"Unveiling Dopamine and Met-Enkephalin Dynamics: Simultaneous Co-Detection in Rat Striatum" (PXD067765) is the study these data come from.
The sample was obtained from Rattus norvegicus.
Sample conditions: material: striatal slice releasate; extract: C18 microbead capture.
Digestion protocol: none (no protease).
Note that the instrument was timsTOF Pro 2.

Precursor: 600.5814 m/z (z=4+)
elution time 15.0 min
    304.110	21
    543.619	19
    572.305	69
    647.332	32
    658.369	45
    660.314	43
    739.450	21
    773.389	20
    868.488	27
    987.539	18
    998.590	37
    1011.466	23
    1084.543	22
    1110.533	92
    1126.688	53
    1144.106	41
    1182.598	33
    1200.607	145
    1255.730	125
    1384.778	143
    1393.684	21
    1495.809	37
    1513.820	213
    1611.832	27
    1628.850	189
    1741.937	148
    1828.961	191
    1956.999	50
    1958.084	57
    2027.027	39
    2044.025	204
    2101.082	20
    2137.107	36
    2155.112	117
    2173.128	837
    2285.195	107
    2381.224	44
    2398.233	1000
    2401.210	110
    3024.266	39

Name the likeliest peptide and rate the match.
ILKSESLDEEEKLELQRRLA
Match confidence: almost certain

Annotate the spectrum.
y8 = 998.590, y9 = 1126.688, y10 = 1255.730, y11 = 1384.778, y12 = 1513.820, y13 = 1628.850, y13^3 = 543.619, y14 = 1741.937, y15 = 1828.961, y18 = 2173.128, y19^4 = 572.305, b6 = 658.369, y6-17 = 739.450, y12-18 = 1495.809, y13-17 = 1611.832, y17-18 = 2027.027, y18-18 = 2155.112, internal-SES = 304.110